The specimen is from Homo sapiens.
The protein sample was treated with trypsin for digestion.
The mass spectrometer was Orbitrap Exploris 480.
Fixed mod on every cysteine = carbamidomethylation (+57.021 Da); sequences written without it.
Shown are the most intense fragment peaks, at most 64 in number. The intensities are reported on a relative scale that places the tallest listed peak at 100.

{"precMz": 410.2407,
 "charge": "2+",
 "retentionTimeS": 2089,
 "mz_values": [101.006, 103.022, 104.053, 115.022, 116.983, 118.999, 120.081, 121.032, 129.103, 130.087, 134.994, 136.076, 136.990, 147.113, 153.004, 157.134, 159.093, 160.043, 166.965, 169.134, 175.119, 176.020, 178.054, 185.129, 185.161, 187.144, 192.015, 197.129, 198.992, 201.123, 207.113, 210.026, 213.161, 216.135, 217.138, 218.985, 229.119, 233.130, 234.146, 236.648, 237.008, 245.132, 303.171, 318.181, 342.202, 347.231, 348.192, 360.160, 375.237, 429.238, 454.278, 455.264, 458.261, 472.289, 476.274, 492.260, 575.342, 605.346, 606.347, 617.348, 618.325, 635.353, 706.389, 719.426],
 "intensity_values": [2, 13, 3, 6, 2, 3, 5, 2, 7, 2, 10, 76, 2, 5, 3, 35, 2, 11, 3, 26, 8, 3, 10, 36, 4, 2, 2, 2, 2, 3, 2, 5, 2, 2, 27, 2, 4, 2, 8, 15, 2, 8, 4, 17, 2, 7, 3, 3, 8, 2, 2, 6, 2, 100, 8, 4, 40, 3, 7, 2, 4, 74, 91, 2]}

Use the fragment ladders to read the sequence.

The precursor ion at m/z 410.2407 carries charge 2+, so its neutral mass is 818.467 Da.

y series from the C-terminal end, starting value H2O + H+ (19.018):
y1 175.119: +156.101 = R
y3 375.237: +200.118 = a gap (could be L/I + S, or T + V, in either order)
y4 472.289: +97.052 = P
y5 635.353: +163.064 = Y
y6 706.389: +71.036 = A
Difference between MH+ and the last y ion: 113.09 = L/I

b series, N-terminal residue first, counted from a proton (1.007):
b2 185.129: +184.122 = a gap (could be A + L/I, in either order)
b3 348.192: +163.063 = Y

Result: LAYP<200.118>R, incomplete where a mass is shown. L is written for L/I.

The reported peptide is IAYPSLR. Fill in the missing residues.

- SL: calculated 200.116, observed 200.118
The peptide's calculated mass is 818.465 Da.

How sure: 0.98
Assigned peaks: imm. Y (136.076), a2 (157.134), y1 (175.119), b2 (185.129), int(SL) (201.123), y4++ (236.648), y5++ (318.181), b3 (348.192), y3 (375.237), y4-H2O (454.278), y4-NH3 (455.264), y4 (472.289), y5-H2O (617.348), y5-NH3 (618.325), y5 (635.353), y6 (706.389)